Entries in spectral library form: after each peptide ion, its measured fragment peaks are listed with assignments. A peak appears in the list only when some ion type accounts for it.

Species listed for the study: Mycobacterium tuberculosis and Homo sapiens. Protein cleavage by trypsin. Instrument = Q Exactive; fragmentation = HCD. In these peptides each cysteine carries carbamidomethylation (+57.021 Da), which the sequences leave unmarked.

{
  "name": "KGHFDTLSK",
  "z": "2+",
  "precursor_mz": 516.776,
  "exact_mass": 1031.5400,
  "mz_values": [129.102, 110.071, 234.144, 147.112, 195.087, 130.086, 216.134, 563.301, 686.318, 424.219, 710.365, 342.155, 323.180, 305.172, 285.134, 215.138, 457.183, 448.279, 585.272, 364.148, 257.139, 668.311, 101.107, 400.160, 167.091],
  "intensity_values": [100, 70, 60, 45, 45, 35, 23, 20, 15, 11, 11, 10, 9, 9, 8, 8, 8, 7, 7, 6, 6, 5, 5, 5, 5],
  "annotation": ["y1-H2O", "imm H", "y2", "y1", "int GH", "y1-NH3", "y2-H2O", "y5", "b6", "y7²⁺", "y6", "int GHF", "b3", "b3-H2O", "int HF", "int TL", "int GHFD", "y4", "b5", "int FDT", "int HF-CO", "b6-H2O", "a1", "int HFD", "int GH-CO"]
}
How sure: confident, 99%